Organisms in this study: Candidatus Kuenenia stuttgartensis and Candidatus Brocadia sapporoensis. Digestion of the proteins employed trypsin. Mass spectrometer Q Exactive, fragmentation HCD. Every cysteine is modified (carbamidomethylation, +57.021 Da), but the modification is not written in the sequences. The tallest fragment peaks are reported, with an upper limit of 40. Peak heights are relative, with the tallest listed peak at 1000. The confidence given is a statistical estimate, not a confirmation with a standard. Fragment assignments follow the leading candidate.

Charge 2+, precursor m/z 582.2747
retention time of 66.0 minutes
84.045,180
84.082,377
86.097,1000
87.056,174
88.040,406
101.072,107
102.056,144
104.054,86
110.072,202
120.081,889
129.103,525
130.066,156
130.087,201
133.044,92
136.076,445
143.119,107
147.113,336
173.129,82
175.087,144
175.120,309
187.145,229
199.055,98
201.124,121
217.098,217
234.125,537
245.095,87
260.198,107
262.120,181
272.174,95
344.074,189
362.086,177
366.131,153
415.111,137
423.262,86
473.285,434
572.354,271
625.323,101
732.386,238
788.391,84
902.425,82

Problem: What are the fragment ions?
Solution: {"147.113": "y(1) +K", "260.198": "y(2) +I", "423.262": "y(3) +Y", "625.323": "y(5) +SD", "788.391": "y(6) +Y", "902.425": "y(7) +N", "262.120": "b(2) +NF", "129.103": "y(1)-H2O", "130.087": "y(1)-NH3", "245.095": "b(2)-NH3", "87.056": "a(1)", "234.125": "a(2)", "366.131": "int. YSD", "84.082": "imm(K-NH3)", "86.097": "imm(L/I)", "88.040": "imm(D)", "120.081": "imm(F)", "136.076": "imm(Y)"}

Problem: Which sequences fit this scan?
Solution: NFNYSDYIK [0.99]